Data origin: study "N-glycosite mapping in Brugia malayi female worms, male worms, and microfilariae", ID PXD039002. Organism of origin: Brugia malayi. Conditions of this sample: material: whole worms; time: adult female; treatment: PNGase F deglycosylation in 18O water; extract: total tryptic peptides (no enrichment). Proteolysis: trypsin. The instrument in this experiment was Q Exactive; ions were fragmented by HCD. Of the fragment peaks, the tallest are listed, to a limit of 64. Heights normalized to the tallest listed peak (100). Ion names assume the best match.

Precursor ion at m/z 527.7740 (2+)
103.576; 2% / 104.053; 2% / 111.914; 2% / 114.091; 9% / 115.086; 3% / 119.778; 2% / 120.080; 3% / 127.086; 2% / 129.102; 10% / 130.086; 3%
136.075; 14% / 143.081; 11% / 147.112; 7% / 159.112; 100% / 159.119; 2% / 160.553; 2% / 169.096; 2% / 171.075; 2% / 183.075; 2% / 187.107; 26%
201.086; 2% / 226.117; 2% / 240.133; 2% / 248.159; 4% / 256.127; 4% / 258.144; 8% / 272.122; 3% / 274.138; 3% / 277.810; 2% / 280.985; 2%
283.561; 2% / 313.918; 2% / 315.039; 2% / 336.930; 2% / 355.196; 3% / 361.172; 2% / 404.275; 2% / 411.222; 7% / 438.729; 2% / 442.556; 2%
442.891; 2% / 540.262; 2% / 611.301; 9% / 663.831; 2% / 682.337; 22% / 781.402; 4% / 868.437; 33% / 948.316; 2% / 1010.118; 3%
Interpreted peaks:
147.112	y1
248.159	y2
411.222	y3
540.262	y4
611.301	y5
682.337	y6
781.402	y7
868.437	y8
187.107	b2
274.138	b3
129.102	y1-H2O
130.086	y1-NH3
169.096	b2-H2O
256.127	b3-H2O
355.196	b4-H2O
159.112	a2
115.086	internal AA-CO
143.081	internal AA
183.075	internal AE-H2O
201.086	internal AE
240.133	internal SVA-H2O
258.144	internal SVA
272.122	internal AAE
136.075	imm(Y)
Sequences that fit: {"SVSVAAEYTK": "99%"}
Mods: none | Molecular formula: C46H75N11O17 | Theoretical neutral mass: 1053.5342 Da | Matched intensity: 83% | Bonds covered: 8 of 9 | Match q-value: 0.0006 | Measured neutral mass: 1053.533 Da | Specificity: one end was not made by the enzyme